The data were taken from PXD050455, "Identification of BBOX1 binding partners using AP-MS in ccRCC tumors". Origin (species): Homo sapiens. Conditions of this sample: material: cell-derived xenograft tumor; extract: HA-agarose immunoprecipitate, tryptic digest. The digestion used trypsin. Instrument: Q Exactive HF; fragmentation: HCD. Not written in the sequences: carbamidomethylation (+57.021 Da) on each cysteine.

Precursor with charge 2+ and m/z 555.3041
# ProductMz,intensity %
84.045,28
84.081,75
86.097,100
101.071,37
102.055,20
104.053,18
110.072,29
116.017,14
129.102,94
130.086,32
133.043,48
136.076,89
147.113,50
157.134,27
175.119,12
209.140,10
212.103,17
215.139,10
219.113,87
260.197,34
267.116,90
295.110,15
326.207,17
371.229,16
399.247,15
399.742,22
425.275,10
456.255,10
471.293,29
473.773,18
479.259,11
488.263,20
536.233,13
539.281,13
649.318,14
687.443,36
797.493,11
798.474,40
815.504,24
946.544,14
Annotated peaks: 147.11 is y1 +K, 260.20 is y2 +L, 687.44 is y6, 815.50 is y7 +Q, 946.54 is y8 +M, 473.77 is y8++, 295.11 is b2 +YM, 129.10 is y1-H2O, 130.09 is y1-NH3, 371.23 is y3-H2O, 797.49 is y7-H2O, 798.47 is y7-NH3, 399.25 is y7-H2O++, 399.74 is y7-NH3++, 267.12 is a2, 84.05 is E-H2O immonium, 84.08 is K-NH3 immonium, 86.10 is L/I immonium, 101.07 is Q immonium, 102.06 is E immonium, 104.05 is M immonium, 136.08 is Y immonium
Best candidate: YMQGLKELK
Certainty: 99%
Other contenders: none close
Elemental formula: C50H84N12O14S
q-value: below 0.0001
From protein: Leucine-rich repeat flightless-interacting protein 2 (LRRFIP2, Q9Y608)
Location: 361-369
Species: Homo sapiens
Measured neutral mass: 1108.594 Da
Order not fixed by the main ion series: G4-E7